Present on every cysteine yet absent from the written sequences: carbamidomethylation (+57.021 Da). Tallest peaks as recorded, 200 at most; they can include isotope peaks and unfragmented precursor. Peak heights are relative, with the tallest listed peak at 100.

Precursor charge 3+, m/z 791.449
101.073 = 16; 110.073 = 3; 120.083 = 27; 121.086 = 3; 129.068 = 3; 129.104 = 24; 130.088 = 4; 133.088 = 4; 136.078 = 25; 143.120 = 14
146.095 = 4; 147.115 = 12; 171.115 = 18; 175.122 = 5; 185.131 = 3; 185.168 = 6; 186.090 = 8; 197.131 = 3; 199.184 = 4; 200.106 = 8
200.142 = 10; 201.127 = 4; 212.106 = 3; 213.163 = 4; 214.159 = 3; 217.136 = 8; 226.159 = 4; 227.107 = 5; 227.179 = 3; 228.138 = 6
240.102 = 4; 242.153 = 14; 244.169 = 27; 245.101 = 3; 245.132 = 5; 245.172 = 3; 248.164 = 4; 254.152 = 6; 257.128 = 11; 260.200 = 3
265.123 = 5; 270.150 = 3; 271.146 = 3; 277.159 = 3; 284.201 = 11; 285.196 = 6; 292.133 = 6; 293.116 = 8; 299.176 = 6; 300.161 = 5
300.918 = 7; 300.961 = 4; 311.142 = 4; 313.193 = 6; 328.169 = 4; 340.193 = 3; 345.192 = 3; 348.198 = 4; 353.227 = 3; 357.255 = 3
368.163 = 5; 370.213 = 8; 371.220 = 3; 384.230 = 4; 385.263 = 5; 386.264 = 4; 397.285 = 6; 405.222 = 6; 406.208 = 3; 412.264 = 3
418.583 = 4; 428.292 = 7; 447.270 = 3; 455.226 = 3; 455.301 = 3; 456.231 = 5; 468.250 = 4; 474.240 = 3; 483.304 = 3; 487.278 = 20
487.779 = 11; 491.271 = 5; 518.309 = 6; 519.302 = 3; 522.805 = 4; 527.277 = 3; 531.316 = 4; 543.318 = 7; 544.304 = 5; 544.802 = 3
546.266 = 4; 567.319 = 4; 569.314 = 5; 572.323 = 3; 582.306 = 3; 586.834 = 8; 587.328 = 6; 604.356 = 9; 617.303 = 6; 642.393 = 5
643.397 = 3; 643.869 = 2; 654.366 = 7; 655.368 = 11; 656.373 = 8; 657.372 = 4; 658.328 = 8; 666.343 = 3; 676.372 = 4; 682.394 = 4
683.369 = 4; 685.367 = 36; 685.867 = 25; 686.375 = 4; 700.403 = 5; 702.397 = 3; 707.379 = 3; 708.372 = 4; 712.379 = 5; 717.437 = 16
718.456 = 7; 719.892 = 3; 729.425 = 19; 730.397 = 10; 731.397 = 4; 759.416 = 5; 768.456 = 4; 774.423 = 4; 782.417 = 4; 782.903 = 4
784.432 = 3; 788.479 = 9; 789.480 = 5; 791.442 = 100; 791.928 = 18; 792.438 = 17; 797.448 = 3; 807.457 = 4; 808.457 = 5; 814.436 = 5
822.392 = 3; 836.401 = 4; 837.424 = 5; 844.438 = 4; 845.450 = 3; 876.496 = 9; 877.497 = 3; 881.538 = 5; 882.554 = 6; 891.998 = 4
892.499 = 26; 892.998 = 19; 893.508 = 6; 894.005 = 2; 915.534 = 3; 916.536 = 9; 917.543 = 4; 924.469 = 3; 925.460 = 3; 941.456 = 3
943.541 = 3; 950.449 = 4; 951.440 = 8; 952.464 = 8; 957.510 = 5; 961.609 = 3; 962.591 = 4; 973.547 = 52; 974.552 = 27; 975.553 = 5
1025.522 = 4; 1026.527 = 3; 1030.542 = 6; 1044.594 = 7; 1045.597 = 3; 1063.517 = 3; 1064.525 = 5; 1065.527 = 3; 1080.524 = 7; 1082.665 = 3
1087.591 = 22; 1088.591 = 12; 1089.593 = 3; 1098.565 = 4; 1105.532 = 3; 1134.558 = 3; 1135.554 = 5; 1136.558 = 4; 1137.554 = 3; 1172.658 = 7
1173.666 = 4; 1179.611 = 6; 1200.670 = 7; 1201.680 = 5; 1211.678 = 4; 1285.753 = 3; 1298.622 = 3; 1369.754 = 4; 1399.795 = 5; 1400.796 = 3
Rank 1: AKYQLLAQQQLNPFSVDALPK
Estimated probability: 99%
Other contenders: none found
Modified residues: none
Elemental formula: C109H174N28O31
Intensity explained: 39%
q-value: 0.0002
Source protein: 3'-5' exonuclease DinG (dinG, A0AAW9K8G3)
Position in protein: 850-870
Order not shown by the fragments: A1-K2, Y3-Q4
Ion assignments:
| m/z | ion |
|---|---|
| 101.073 | immonium Q |
| 120.083 | immonium F |
| 121.086 | immonium F isotope |
| 129.104 | y1-H2O |
| 130.088 | y1-NH3 |
| 136.078 | immonium Y |
| 147.115 | y1 |
| 200.142 | b2 |
| 226.159 | y2-H2O |
| 244.169 | y2 |
| 245.172 | y2 isotope |
| 300.161 | int. DAL |
| 313.193 | int. LAQ |
| 328.169 | int. AQQ |
| 345.192 | b3-H2O |
| 357.255 | y3 |
| 370.213 | int. QQL |
| 371.220 | int. QQL isotope |
| 405.222 | int. YQL |
| 428.292 | y4 |
| 474.240 | b4-NH3 |
| 487.278 | y9++ |
| 487.779 | y9++ isotope |
| 491.271 | b4 |
| 522.805 | b9++ |
| 543.318 | y5 |
| 544.304 | y10++ |
| 544.802 | y10++ isotope |
| 546.266 | int. PFSVD |
| 586.834 | b10++ |
| 587.328 | b5-NH3 |
| 604.356 | b5 |
| 617.303 | int. PFSVDA |
| 642.393 | y6 |
| 643.397 | y6 isotope |
| 700.403 | b6-NH3 |
| 717.437 | b6 |
| 719.892 | y13-H2O++ |
| 729.425 | y7 |
| 788.479 | b7 |
| 789.480 | b7 isotope |
| 876.496 | y8 |
| 877.497 | y8 isotope |
| 916.536 | b8 |
| 917.543 | b8 isotope |
| 973.547 | y9 |
| 974.552 | y9 isotope |
| 975.553 | y9 2nd isotope |
| 1044.594 | b9 |
| 1045.597 | b9 isotope |
| 1087.591 | y10 |
| 1088.591 | y10 isotope |
| 1089.593 | y10 2nd isotope |
| 1172.658 | b10 |
| 1173.666 | b10 isotope |
| 1200.670 | y11 |
| 1201.680 | y11 isotope |
| 1285.753 | b11 |
| 1399.795 | b12 |
| 1400.796 | b12 isotope |

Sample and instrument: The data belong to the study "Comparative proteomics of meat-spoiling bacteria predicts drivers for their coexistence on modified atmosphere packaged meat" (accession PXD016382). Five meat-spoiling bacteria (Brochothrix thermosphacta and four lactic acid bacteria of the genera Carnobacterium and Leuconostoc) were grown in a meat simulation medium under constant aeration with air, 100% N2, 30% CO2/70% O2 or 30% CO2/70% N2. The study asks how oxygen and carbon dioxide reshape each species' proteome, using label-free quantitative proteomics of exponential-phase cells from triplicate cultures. Experimental condition: material: bacterial cells; medium: meat simulation medium; time: exponential growth phase. For digestion, trypsin was used. The measurements used Q Exactive HF-X as the mass spectrometer and HCD for fragmentation.